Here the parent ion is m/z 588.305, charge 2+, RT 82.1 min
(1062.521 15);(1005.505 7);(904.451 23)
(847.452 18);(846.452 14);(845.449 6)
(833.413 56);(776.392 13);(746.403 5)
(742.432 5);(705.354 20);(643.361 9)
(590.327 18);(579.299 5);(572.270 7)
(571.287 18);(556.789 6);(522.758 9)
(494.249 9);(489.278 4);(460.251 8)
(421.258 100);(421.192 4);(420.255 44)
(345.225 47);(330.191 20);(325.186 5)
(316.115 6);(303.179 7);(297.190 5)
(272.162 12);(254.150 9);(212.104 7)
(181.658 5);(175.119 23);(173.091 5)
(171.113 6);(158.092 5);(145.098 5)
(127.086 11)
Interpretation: IGTAGADTSVGAR (prob. 0.99)
PTMs: none; Monoisotopic mass: 1174.5942 Da; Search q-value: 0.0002; Protein's organism: Mycobacterium tuberculosis; Order taken from the database: S9-V10, G11-A12
Annotated peaks: 833.413 (y9), 904.451 (y10), 175.119 (y1), 705.354 (y7), 590.327 (y6), 1062.521 (y12), 776.392 (y8), 272.162 (b3), 522.758 (y12-H2O²⁺), 254.150 (b3-H2O), 494.249 (y11-H2O²⁺), 303.179 (y3), 1005.505 (y11), 171.113 (b2), 325.186 (b4-H2O), 173.091 (internal TA), 579.299 (p-H2O²⁺), 158.092 (y1-NH3), 145.098 (internal TA-CO), 489.278 (y5)

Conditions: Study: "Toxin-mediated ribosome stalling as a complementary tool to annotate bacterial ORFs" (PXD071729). The sample was taken from Mycobacterium tuberculosis H37Rv. Proteins were cut into peptides with trypsin. Tandem mass spectra were obtained on Orbitrap Eclipse.